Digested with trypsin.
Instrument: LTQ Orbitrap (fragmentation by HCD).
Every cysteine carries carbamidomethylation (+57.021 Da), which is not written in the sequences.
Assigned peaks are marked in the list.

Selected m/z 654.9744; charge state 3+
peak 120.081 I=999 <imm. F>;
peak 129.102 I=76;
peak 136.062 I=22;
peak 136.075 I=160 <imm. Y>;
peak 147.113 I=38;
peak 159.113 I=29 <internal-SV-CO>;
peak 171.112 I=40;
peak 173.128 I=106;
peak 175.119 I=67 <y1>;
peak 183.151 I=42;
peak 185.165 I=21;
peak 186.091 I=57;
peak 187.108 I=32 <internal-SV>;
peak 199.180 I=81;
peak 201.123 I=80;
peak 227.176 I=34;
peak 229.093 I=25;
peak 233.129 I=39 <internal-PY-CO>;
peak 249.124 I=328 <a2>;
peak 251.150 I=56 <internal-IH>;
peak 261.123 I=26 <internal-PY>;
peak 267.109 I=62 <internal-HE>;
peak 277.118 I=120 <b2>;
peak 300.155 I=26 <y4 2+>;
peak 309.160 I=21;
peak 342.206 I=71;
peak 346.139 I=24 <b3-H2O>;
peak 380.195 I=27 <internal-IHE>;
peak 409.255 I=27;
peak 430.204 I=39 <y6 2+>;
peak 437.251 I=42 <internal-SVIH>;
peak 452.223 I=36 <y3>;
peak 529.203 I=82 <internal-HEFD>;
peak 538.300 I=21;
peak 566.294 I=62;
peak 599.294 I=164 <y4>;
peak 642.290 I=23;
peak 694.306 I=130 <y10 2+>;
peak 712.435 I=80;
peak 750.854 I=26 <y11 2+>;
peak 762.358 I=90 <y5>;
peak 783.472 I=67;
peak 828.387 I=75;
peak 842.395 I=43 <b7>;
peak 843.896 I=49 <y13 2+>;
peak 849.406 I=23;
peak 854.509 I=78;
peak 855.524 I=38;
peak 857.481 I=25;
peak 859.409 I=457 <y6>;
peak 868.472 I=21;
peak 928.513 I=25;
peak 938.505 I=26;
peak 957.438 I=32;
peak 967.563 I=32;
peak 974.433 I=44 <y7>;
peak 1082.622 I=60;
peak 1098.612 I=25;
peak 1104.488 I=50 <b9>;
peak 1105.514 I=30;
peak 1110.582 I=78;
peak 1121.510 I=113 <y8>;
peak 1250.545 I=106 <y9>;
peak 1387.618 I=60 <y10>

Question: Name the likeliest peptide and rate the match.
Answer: FESVIHEFDPYFNYR
Estimated confidence: 0.99
Next best: none in contention

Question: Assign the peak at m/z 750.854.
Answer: m/z 750.854 is due to y11 2+, that is, the last 11 residues (IHEFDPYFNYR), charge 2+.

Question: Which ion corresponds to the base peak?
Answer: The ion observed at m/z 120.081 is imm. F. It represents the immonium ion of phenylalanine.